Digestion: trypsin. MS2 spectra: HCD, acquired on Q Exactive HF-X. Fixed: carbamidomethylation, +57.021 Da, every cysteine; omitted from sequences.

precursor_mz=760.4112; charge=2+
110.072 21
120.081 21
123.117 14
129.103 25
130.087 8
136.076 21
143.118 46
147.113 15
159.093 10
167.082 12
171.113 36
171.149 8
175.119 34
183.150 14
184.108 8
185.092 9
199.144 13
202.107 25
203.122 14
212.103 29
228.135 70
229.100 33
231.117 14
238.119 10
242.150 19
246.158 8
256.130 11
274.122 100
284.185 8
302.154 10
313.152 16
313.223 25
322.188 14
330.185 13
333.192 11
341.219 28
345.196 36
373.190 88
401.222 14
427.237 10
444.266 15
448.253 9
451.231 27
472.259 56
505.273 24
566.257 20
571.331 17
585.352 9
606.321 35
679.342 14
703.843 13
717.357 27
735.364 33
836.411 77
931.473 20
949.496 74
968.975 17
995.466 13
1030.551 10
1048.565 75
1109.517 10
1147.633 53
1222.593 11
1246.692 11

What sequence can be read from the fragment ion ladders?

The precursor is at m/z 760.4112, its charge is 2+, and its neutral mass is 1518.808 Da.

Reading the y ions from the C-terminus, with water plus a proton (19.018) as the start:
y1 175.119: +156.101 = R
y2 246.158: +71.039 = A
y4 448.253: +202.095 = a gap that fits A + M, or T + T (order open)
y5 505.273: +57.020 = G
y6 606.321: +101.048 = T
y7 735.364: +129.043 = E
y8 836.411: +101.047 = T
y9 949.496: +113.085 = L/I
y10 1048.565: +99.069 = V
y11 1147.633: +99.068 = V
y12 1246.692: +99.059 = V
Intact peptide (MH+) less the final y ion: 273.12 = a gap that fits C(+57.02) + L/I, or S + W (order open)

b ladder, starting at 1.007 for a proton, read from the N-terminus:
b(n) 274.122: +273.115 = a gap that fits C(+57.02) + L/I, or S + W (order open)
b(n) 373.190: +99.068 = V
b(n) 472.259: +99.069 = V
b(n) 571.331: +99.072 = V

These singly charged ions give only part of the sequence: [gap 273.115]VVVLTETG[gap 202.095]AR. L stands for leucine or isoleucine, which have the same mass.

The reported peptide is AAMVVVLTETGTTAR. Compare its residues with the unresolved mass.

273.115 Da is AAM, whose residues add up to 273.115.
202.095 Da is TT, whose residues add up to 202.095.
Its calculated mass is 1518.808 Da, and the precursor gives 1518.808.

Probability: 99%
Fragment matches:
  171.149 internal VV-CO
  175.119 y1
  199.144 internal VV
  203.122 internal MV-CO
  231.117 internal MV
  246.158 y2
  274.122 b3
  302.154 internal AMV
  330.185 internal MVV
  345.196 a4
  373.190 b4
  401.222 internal AMVV
  444.266 a5
  448.253 y4
  472.259 b5
  505.273 y5
  571.331 b6
  606.321 y6
  717.357 y7-H2O
  735.364 y7
  836.411 y8
  949.496 y9
  1030.551 y10-H2O
  1048.565 y10
  1147.633 y11
  1246.692 y12